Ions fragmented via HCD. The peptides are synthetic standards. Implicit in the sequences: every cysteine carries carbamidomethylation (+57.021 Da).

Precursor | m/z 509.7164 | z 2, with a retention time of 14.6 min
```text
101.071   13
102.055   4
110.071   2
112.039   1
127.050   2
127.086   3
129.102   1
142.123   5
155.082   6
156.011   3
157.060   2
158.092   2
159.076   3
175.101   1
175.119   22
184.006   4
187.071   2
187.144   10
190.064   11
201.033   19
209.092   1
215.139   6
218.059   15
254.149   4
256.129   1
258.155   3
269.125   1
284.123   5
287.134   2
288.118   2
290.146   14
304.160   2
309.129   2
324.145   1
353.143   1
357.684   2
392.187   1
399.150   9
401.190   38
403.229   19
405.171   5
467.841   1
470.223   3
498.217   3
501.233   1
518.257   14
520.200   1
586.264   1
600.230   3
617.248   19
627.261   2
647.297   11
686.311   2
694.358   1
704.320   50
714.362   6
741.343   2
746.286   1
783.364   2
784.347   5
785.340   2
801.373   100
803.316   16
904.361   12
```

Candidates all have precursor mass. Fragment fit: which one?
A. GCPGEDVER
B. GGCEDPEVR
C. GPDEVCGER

A, that is, GCPGEDVER.

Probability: 99%
Fragment ions:
175.119  y1
304.160  y2
403.229  y3
518.257  y4
647.297  y5
704.320  y6
801.373  y7
401.190  y7++
218.059  b2
158.092  y1-NH3
287.134  y2-NH3
501.233  y4-NH3
686.311  y6-H2O
783.364  y7-H2O
784.347  y7-NH3
392.187  y7-H2O++
190.064  a2
127.086  int(PG-CO)
155.082  int(PG)
159.076  int(GE-CO)
187.071  int(GE)
284.123  int(PGE)
399.150  int(PGED)
498.217  int(PGEDV)
627.261  int(PGEDVE)
102.055  Imm-E